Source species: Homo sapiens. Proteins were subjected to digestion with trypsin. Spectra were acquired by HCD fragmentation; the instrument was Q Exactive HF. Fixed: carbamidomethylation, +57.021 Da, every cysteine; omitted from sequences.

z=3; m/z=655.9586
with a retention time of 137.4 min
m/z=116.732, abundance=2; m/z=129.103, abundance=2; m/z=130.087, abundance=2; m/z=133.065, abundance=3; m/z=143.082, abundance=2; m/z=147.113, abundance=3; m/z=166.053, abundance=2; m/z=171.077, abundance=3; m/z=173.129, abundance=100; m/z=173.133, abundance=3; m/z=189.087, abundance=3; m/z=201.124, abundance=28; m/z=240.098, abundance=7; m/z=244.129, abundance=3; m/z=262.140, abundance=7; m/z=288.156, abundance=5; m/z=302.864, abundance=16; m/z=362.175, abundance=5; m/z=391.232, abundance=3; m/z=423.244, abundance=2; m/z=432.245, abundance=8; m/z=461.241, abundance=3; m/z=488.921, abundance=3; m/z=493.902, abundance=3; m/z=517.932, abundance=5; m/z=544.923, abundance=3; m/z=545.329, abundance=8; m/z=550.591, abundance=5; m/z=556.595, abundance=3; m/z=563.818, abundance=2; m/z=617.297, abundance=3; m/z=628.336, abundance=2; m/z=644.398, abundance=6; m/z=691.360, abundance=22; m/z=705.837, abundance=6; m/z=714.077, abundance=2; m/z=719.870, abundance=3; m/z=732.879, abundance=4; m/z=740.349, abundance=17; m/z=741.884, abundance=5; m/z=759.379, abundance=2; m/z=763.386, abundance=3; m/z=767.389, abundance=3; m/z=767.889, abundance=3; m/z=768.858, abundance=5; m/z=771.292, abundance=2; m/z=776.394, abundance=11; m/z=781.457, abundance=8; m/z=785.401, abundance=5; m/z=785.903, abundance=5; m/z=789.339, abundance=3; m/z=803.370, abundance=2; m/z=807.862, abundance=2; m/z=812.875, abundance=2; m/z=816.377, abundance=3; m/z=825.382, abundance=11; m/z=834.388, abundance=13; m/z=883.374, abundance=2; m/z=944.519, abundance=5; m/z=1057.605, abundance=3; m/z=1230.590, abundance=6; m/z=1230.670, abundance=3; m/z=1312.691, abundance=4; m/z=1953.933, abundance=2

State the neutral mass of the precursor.
1964.854 Da, where the mass equals 3 times (m/z − 1.00728).

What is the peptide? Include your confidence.
* SLSTS(ph)GES(ph)LYHVLGLDK, probability 99%

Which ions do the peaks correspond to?
y1-H2O at 129.103, y1-NH3 at 130.087, y1 at 147.113, internal ST-H2O at 171.077, a2 at 173.129, internal ST at 189.087, b2 at 201.124, y2-H2O at 244.129, y2 at 262.140, b3 at 288.156, y7 2+ at 391.232, y4 at 432.245, y5 at 545.329, y10-H3PO4 2+ at 563.818, y11-H3PO4 2+ at 628.336, y6 at 644.398, y12 2+ at 705.837, y13-H3PO4 2+ at 740.349, y7 at 781.457, y13 2+ at 789.339, y15-H3PO4 2+ at 834.388, y15 2+ at 883.374, y8 at 944.519, y9 at 1057.605, y12-H3PO4 at 1312.691

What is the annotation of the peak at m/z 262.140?
The peak at m/z 262.140 is y2: the last 2 residues (DK), charge 1+.

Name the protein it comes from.
DnaJ homolog subfamily C member 5 (DNAJC5, Q9H3Z4), residues 8 to 24.

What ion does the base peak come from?
m/z 173.129 corresponds to a2, i.e. the first 2 residues (SL), charge 1+, minus CO.